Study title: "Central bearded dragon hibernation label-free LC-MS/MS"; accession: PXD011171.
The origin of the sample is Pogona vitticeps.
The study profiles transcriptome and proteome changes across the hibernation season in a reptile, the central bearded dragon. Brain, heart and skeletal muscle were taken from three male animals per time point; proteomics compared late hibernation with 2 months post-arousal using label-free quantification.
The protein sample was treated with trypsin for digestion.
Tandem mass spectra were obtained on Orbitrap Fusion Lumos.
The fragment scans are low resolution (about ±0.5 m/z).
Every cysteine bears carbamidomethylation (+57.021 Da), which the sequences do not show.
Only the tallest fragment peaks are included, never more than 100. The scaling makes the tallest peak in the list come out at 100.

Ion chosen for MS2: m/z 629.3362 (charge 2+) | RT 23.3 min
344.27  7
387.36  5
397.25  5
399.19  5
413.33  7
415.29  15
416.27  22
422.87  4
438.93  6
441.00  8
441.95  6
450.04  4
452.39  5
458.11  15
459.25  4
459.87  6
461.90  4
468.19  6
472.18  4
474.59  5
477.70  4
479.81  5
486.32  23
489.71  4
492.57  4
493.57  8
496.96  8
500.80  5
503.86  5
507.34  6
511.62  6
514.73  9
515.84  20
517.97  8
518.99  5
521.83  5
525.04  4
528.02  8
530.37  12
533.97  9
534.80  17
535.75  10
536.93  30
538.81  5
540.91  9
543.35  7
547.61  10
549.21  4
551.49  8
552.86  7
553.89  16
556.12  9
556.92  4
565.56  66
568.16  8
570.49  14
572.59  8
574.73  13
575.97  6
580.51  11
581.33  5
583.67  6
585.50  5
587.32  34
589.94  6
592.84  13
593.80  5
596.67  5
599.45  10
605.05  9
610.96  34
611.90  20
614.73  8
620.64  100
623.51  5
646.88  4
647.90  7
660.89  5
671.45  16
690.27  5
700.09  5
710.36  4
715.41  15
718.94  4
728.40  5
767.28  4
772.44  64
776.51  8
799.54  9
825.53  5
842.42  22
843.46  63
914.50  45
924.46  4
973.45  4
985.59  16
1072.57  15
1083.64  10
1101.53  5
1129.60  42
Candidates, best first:
* KGSAAAGKGNPGSR, 0.99
Modified residues: none | Chemical formula: C50H88N20O18 | Monoisotopic mass: 1256.6585 Da | Precursor mass error: -0.6 ppm | Cleavages seen: 11 of 13 | Protein: Tetratricopeptide repeat protein 9A (TTC9, A0ABM5FA43) | Species: Pogona vitticeps | Precursor neutral mass: 1256.658 Da
What each peak is: y4 416.27, y5 +N 530.37, y6 +G 587.32, y7 +K 715.41, y8 +G 772.44, y9 +A 843.46, y10 +A 914.50, y11 +A 985.59, y11^2 493.57, y12 +S 1072.57, y12^2 536.93, y13 +G 1129.60, y13^2 565.56, b4 344.27, b5 +A 415.29, b6 +A 486.32, b7 +G 543.35, b8 +K 671.45, b9 +G 728.40, b10 +N 842.42, b13 +PGS 1083.64, y4-NH3 399.19, b5-H2O 397.25, b6-H2O 468.19, b9-H2O 710.36, precursor-H2O^2 620.64